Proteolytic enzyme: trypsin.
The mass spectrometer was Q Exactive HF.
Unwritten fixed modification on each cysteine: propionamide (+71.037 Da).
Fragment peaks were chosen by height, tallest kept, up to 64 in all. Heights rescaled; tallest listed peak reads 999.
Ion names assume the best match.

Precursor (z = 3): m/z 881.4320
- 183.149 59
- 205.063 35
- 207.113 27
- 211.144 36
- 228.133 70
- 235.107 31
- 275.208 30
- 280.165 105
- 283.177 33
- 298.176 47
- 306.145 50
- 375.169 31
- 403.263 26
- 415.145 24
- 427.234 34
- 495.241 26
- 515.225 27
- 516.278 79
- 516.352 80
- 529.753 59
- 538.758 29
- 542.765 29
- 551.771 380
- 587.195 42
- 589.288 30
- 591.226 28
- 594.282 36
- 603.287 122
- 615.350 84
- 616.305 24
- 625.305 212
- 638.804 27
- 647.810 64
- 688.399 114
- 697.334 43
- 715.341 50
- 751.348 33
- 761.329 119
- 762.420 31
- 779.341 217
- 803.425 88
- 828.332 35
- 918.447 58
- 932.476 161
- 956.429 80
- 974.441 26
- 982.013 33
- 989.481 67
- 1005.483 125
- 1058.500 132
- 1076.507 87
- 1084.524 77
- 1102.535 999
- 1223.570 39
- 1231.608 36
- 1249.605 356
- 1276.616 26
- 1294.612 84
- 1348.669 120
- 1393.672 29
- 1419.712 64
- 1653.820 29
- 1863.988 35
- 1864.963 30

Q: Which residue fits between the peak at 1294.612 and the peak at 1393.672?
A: Subtraction gives 99.060, which matches the residue mass of valine (V) (99.068).

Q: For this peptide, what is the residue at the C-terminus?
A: K (lysine).

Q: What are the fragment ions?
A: {"275.21": "y2", "403.26": "y3", "516.35": "y4", "688.40": "y6", "803.43": "y7", "918.45": "y8", "1005.48": "y9", "1102.54": "y10", "551.77": "y10++", "1249.61": "y11", "625.31": "y11++", "1348.67": "y12", "1419.71": "y13", "1653.82": "y15", "932.48": "y17++", "982.01": "y18++", "228.13": "b3", "375.17": "b4", "779.34": "b8", "989.48": "b10", "1076.51": "b11", "1223.57": "b12", "1294.61": "b13", "1393.67": "b14", "1084.52": "y10-H2O", "542.77": "y10-H2O++", "1231.61": "y11-H2O", "616.31": "y11-H2O++", "515.23": "b6-CH4SO", "715.34": "b8-CH4SO", "761.33": "b8-H2O", "1058.50": "b11-H2O", "1276.62": "b13-H2O", "751.35": "a8", "183.15": "PI-CO internal", "205.06": "GM(+15.99) internal", "207.11": "SF-CO internal", "211.14": "PI internal", "235.11": "SF internal", "280.17": "TVP-H2O internal", "298.18": "TVP internal", "306.15": "SFA internal", "415.15": "PSDD internal", "516.28": "PISFA internal", "587.20": "PSDDGD internal", "615.35": "PISFAV internal"}

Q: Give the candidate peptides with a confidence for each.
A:
- GLGM(+15.99)GM(+15.99)TVPISFAVFPSDDGDLQKK (0.99)

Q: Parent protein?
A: Heme-binding protein 1 (HEBP1, Q148C9), residues 73 to 97 (not unique: other genes encoding it, 1).